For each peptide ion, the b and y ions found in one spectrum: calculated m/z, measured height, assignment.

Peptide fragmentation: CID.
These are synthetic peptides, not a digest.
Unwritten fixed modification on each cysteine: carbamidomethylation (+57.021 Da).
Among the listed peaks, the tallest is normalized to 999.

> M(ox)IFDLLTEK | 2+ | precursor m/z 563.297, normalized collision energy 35
261.127 (210) = b2
276.155 (20) = y2
377.203 (150) = y3
408.195 (110) = b3
433.237 (10) = y7++
490.287 (100) = y4
523.222 (50) = b4
603.371 (70) = y5
636.306 (40) = b5
718.398 (240) = y6
749.390 (80) = b6
850.438 (10) = b7
865.467 (999) = y7
978.551 (30) = y8
979.480 (20) = b8

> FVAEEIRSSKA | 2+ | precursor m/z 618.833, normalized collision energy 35
218.150 (51) = y2
247.144 (227) = b2
305.182 (21) = y3
318.181 (155) = b3
331.203 (31) = y6++
392.214 (93) = y4
395.725 (41) = y7++
423.229 (21) = b7++
447.224 (72) = b4
460.246 (144) = y8++
466.745 (31) = b8++
495.764 (947) = y9++
510.261 (41) = b9++
545.299 (134) = y10++
548.315 (278) = y5
574.309 (463) = b10++
576.266 (124) = b5
661.399 (278) = y6
689.350 (51) = b6
790.442 (309) = y7
845.452 (144) = b7
919.484 (299) = y8
932.484 (82) = b8
990.521 (999) = y9
1019.516 (350) = b9
1089.590 (10) = y10

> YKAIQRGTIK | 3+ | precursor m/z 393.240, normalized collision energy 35
130.602 (20) = y2++
147.113 (30) = y1
292.166 (60) = b2
351.716 (20) = y6++
363.203 (10) = b3
408.259 (40) = y7++
409.238 (20) = b7++
443.777 (999) = y8++
459.761 (20) = b8++
507.825 (170) = y9++
516.303 (130) = b9++

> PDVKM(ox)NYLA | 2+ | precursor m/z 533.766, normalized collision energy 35
203.139 (90) = y2
213.087 (110) = b2
312.155 (140) = b3
351.168 (20) = b6++
366.202 (10) = y3
378.191 (20) = y6++
427.726 (40) = y7++
432.700 (320) = b7++
440.250 (100) = b4
480.245 (999) = y4
485.239 (20) = y8++
489.242 (799) = b8++
587.286 (60) = b5
627.281 (30) = y5
701.329 (120) = b6
755.376 (150) = y6
854.444 (120) = y7
864.392 (300) = b7
969.471 (60) = y8
977.476 (20) = b8

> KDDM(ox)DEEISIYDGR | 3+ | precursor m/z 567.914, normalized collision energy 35
232.140 (40) = y2
244.129 (90) = b2
311.113 (20) = b5++
312.161 (60) = y5++
347.167 (120) = y3
355.677 (110) = y6++
359.156 (20) = b3
375.634 (10) = b6++
412.219 (70) = y7++
440.155 (70) = b7++
476.740 (30) = y8++
496.698 (330) = b8++
506.192 (30) = b4
510.231 (999) = y4
540.214 (420) = b9++
541.262 (60) = y9++
596.756 (330) = b10++
621.218 (30) = b5
623.315 (200) = y5
672.293 (20) = y11++
678.287 (170) = b11++
710.347 (320) = y6
729.806 (20) = y12++
735.801 (30) = b12++
750.261 (50) = b6
764.311 (20) = b13++
787.320 (30) = y13++
823.431 (30) = y7
879.304 (150) = b7
992.388 (110) = b8
1079.420 (60) = b9
1192.504 (20) = b10

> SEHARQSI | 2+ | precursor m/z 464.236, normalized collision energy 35
217.082 (20) = b2
219.134 (20) = y2
291.143 (30) = b5++
347.193 (50) = y3
354.141 (80) = b3
355.172 (70) = b6++
356.198 (999) = y6++
398.688 (270) = b7++
420.720 (30) = y7++
425.178 (40) = b4
503.294 (80) = y4
574.331 (220) = y5
581.279 (40) = b5
709.338 (40) = b6
711.390 (120) = y6

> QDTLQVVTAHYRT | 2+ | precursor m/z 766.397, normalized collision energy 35
244.093 (20) = b2
276.167 (40) = y2
345.140 (20) = b3
424.225 (20) = y7++
439.230 (250) = y3
458.225 (80) = b4
473.759 (20) = y8++
537.788 (30) = y9++
576.289 (350) = y4
586.283 (80) = b5
594.330 (20) = y10++
628.817 (20) = b11++
644.854 (420) = y11++
647.326 (350) = y5
685.352 (80) = b6
702.367 (40) = y12++
706.868 (330) = b12++
748.374 (999) = y6
784.420 (70) = b7
847.442 (609) = y7
885.468 (20) = b8
946.510 (350) = y8
956.505 (30) = b9
1074.569 (230) = y9
1093.564 (100) = b10
1187.653 (90) = y10
1256.627 (50) = b11
1288.701 (60) = y11

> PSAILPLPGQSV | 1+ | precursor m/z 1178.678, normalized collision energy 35
369.213 (30) = b4
482.297 (80) = b5
487.251 (679) = y5
579.350 (160) = b6
600.335 (20) = y6
692.434 (639) = b7
697.388 (999) = y7
789.487 (20) = b8
810.472 (380) = y8
846.508 (30) = b9
923.556 (40) = y9
974.567 (290) = b10
994.593 (30) = y10
1061.599 (210) = b11

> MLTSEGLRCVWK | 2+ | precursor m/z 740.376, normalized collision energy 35
245.132 (50) = b2
333.192 (330) = y2
346.180 (60) = b3
431.242 (20) = y6++
432.261 (30) = y3
433.212 (20) = b4
444.734 (10) = b8++
459.753 (30) = y7++
524.749 (60) = b9++
562.254 (30) = b5
567.790 (150) = y9++
574.284 (40) = b10++
592.291 (150) = y4
618.314 (440) = y10++
619.276 (250) = b6
667.323 (160) = b11++
674.856 (220) = y11++
732.360 (300) = b7
748.392 (110) = y5
861.476 (70) = y6
888.461 (180) = b8
918.498 (490) = y7
1047.540 (130) = y8
1048.491 (180) = b9
1134.572 (190) = y9
1147.560 (999) = b10
1235.620 (250) = y10
1333.639 (500) = b11
1348.704 (10) = y11